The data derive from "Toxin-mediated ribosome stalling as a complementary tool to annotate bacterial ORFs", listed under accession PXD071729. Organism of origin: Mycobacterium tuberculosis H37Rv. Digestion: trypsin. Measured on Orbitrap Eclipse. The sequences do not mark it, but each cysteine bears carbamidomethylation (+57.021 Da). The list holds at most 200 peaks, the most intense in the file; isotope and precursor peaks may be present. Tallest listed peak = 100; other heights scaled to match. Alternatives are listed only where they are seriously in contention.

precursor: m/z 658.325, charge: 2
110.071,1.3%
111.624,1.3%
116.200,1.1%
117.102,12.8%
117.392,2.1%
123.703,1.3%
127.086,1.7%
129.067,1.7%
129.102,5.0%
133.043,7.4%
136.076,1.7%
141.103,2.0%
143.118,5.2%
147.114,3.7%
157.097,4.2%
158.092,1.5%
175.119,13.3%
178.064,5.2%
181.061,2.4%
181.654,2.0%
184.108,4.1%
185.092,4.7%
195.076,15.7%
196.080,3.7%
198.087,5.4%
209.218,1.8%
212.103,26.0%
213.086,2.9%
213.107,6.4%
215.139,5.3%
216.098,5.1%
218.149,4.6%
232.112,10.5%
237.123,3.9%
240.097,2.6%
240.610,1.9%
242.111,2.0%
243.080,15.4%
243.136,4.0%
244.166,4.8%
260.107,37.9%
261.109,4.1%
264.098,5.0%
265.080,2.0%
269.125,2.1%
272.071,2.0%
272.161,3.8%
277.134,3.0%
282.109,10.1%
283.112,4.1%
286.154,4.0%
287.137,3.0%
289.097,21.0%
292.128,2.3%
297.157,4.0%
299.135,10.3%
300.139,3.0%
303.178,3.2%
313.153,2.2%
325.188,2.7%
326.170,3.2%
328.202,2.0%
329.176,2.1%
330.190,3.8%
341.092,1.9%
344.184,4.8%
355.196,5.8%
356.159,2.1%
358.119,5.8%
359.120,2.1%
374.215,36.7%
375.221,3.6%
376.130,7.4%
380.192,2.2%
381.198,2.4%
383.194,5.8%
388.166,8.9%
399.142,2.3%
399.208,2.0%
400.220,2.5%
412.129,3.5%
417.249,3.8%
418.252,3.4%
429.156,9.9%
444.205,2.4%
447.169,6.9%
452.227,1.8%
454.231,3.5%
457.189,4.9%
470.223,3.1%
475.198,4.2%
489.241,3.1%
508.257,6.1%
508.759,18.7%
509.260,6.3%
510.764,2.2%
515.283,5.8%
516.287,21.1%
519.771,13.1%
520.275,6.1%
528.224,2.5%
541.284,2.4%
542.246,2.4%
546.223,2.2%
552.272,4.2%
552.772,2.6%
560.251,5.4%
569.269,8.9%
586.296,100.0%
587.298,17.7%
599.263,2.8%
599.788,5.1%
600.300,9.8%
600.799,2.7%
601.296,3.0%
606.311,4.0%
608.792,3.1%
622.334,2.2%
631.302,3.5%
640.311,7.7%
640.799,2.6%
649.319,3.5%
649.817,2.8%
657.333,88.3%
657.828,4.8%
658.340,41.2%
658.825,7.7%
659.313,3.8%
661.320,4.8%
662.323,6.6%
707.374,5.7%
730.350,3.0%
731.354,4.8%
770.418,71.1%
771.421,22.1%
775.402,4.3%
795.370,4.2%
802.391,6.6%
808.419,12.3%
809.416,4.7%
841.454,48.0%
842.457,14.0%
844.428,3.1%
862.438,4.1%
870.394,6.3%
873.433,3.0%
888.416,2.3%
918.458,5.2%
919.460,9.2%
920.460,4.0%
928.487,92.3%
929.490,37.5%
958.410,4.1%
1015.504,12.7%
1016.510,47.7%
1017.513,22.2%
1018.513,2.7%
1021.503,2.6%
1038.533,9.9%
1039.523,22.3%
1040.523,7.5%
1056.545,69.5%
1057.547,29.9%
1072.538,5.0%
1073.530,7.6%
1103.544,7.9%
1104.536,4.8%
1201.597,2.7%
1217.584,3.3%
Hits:
  VCQSALAPDAQR	0.99
Chemical formula: C53H90N18O19S | Matched intensity: 52% | Cleavages seen: 10 of 11 | Protein: (2E,6E)-farnesyl diphosphate synthase (idsA2, O53507) | Observed mass: 1314.635 Da
Fragment assignments: y_5 (586.296), y_9 (928.487), y_7 (770.418), y_10 (1056.545), y_8 (841.454), b_2 (260.107), y_9 isotope (929.490), y_3 (374.215), y_10 isotope (1057.547), y_10-NH3 (1039.523), y_7 isotope (771.421), internal-CQ (289.097), y_5 isotope (587.298), y_8 isotope (842.457), y_1 (175.119), y_10-H2O^2+ (519.771), a_2 (232.112), y_10-H2O (1038.533), b_3 (388.166), y_5-NH3 (569.269), y_6-NH3 (640.311), y_10-NH3 isotope (1040.523), internal-CQS (376.130), Imm-C(cam) (133.043), internal-CQSA (447.169), y_10-H2O^2+ isotope (520.275), internal-CQS-H2O (358.119), internal-QS-H2O (198.087), y_11-H2O^2+ (599.788), internal-QS (216.098), b_4-H2O (457.189), internal-PD-CO (185.092), b_4 (475.198), b_2 isotope (261.109), y_2-NH3 (286.154), internal-SAL (272.161), y_3 isotope (375.221), p-H2O^2+ (649.319), y_2 (303.178), y_4 (489.241), y_11^2+ (608.792), internal-QSA (287.137), b_7 (730.350), internal-PD (213.086), p-H2O^2+ isotope (649.817), b_5-H2O (528.224), internal-QSAL (400.220), internal-CQS-H2O isotope (359.120), internal-QSA-H2O (269.125), y_1-NH3 (158.092)
Probable second peptide in the scan: NPSPGSLDEAQAK [z=2] - y_1 (147.114), b_2 (212.103), y_2 (218.149), b_3 (299.135), y_4 (417.249), y_6 (661.320), y_9 (918.458), y_10 (1015.504)